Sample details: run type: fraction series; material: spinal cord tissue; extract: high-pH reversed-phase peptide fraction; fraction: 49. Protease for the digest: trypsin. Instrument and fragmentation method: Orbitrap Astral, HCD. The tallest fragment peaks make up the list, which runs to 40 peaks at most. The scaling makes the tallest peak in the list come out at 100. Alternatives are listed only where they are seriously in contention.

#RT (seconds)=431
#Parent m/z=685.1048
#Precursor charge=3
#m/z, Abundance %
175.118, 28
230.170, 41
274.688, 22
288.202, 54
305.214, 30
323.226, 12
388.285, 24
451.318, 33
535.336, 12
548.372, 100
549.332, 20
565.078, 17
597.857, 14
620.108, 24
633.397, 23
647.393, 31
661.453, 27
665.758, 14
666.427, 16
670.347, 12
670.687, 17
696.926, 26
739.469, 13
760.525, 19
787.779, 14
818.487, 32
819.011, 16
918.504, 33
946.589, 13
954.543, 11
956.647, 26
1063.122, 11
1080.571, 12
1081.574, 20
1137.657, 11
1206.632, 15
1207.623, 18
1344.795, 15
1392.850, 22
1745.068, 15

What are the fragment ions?
- 451.318: y1+ +K(tmtpro)
- 548.372: y2+ +P
- 274.688: y2++
- 661.453: y3+ +L
- 760.525: y4+ +V
- 956.647: y6+ +PV
- 549.332: b4++
- 597.857: b5++ +P
- 647.393: b6++ +V
- 1392.850: b7+ +V
- 696.926: b7++
- 305.214: intact tag

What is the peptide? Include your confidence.
- (tmtpro)-IC(cam)SK(tmtpro)PVVLPK(tmtpro) 99%